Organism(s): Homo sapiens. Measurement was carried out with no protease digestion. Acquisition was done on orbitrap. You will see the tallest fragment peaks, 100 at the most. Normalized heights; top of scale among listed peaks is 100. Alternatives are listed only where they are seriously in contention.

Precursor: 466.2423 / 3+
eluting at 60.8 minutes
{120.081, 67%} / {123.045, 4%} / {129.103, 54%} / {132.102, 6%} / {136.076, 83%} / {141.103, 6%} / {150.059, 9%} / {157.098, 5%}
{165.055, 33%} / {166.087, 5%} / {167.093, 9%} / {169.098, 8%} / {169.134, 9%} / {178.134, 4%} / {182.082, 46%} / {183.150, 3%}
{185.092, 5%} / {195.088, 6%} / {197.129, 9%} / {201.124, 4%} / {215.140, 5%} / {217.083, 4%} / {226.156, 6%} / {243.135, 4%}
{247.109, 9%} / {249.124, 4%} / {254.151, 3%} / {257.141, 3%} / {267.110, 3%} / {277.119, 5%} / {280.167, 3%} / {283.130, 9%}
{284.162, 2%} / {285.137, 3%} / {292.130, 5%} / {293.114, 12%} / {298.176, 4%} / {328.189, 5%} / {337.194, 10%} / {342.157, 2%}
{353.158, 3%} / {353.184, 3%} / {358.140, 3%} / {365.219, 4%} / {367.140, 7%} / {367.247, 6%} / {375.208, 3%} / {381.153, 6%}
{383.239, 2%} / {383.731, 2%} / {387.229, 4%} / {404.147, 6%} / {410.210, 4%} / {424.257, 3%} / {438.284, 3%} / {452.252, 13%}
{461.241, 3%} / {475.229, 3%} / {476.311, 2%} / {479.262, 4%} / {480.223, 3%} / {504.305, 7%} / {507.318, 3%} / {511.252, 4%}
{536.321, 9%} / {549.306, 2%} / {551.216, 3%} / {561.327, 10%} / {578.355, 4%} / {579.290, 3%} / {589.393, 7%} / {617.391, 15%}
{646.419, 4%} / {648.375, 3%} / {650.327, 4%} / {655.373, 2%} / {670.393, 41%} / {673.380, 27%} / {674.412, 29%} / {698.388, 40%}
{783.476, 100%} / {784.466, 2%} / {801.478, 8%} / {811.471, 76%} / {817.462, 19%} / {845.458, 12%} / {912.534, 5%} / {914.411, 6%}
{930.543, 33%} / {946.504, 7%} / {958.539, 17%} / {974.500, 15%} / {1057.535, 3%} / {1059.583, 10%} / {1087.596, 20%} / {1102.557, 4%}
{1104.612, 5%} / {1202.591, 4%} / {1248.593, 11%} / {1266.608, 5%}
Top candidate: LPRLHGHFEQY
Probability: 0.99
Also possible: none found
Mass error: +0.2 ppm | Intensity explained: 50% | Backbone bonds with an ion: 6 of 10 | Taxon: Homo sapiens | Observed mass: 1395.705 Da | Order taken from the database: L1-R3, L4-H5, E9-Q10
What each peak is: a7 = 783.476, immonium Y = 136.076, b7 = 811.471, immonium F = 120.081, y1 = 182.082, internal PRLHGH = 698.388, a8 = 930.543, b6 = 674.412, b8 = 958.539, b5 = 617.391, y2-NH3 = 293.114, internal PRLHG = 561.327, a5 = 589.393, internal PRLH = 504.305, b3 = 367.247, y10-NH3 = 1266.608, y2-H2O = 292.130, a6 = 646.419, y5-H2O(2+) = 353.158, a2 = 183.150, internal GHF = 342.157